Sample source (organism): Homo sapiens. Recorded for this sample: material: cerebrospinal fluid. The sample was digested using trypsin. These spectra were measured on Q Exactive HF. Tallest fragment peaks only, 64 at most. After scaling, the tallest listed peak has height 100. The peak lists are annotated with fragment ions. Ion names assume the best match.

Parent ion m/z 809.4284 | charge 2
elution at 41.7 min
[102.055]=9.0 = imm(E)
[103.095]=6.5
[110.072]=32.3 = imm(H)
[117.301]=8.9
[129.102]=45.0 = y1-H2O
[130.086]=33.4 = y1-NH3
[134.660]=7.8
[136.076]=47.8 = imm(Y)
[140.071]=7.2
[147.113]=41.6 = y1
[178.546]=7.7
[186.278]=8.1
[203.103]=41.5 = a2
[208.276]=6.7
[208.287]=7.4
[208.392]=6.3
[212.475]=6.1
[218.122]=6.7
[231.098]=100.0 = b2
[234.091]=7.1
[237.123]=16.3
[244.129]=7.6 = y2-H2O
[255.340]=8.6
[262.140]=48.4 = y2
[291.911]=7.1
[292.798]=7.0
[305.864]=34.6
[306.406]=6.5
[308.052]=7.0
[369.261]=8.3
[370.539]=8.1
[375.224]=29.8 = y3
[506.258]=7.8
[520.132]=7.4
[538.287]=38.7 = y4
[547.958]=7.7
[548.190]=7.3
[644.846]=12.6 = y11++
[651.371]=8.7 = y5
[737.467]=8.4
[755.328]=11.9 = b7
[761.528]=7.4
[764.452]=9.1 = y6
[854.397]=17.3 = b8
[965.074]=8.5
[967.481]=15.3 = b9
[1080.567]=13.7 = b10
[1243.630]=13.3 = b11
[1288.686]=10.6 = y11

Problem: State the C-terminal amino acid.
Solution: Lysine [K].

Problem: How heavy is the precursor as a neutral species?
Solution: 1616.842 Da, obtained as 2 × (m/z − 1.00728).

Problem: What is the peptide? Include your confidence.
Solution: TEVSSNHVLIYLDK
ID confidence: 99%
Competing matches: n/a

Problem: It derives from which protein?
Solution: Alpha-2-macroglobulin (A2M, P01023), residues 1408 to 1421.